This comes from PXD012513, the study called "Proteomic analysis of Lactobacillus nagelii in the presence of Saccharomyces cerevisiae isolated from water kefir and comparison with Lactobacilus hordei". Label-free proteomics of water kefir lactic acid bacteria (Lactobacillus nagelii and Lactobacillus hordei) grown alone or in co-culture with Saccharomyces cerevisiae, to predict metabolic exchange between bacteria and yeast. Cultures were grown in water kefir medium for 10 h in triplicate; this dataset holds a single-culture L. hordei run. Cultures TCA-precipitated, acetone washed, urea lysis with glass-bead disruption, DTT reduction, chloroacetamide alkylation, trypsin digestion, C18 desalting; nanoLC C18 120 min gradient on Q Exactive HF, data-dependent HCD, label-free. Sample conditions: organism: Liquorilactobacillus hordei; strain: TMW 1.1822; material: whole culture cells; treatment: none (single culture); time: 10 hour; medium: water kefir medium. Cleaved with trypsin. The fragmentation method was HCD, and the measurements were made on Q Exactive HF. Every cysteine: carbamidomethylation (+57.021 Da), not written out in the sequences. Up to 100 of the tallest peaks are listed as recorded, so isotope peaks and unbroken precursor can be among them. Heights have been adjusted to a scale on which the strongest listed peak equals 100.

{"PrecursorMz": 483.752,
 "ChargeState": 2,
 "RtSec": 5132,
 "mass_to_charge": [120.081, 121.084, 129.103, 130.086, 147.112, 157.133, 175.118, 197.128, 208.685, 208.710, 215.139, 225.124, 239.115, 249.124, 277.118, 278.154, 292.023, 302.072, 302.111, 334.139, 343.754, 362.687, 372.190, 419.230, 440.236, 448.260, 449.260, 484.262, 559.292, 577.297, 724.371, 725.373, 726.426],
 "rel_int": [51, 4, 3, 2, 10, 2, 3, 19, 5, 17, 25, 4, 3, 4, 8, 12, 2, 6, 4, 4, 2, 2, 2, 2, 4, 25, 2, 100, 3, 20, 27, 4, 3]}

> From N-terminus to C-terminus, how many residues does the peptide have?
Its length is 8 residues.

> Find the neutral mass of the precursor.
A neutral mass of 965.489 Da follows from (m/z − 1.00728) × 2.

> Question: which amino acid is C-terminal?
Lysine [K].

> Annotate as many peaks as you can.
147.112 [y1], 278.154 [y2], 448.260 [y4], 577.297 [y5], 724.371 [y6], 362.687 [y6^2], 419.230 [y7^2], 129.103 [y1-H2O], 130.086 [y1-NH3], 559.292 [y5-H2O], 225.124 [b2-H2O], 372.190 [b3-H2O], 215.139 [a2], 249.124 [internal-FE-CO], 277.118 [internal-FE], 334.139 [internal-FEG], 120.081 [Imm-F], 121.084 [Imm-F iso1], 449.260 [y4 iso1], 725.373 [y6 iso1]

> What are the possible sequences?
- ELFEGLMK: 99%

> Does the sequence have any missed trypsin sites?
Zero.

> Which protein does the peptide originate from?
Glutamine--fructose-6-phosphate aminotransferase [isomerizing] (glmS, A0A3S6QRI9, Liquorilactobacillus hordei), residues 314 to 321.

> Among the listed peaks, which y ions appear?
y1, y2, y4, y5, y6 and y7.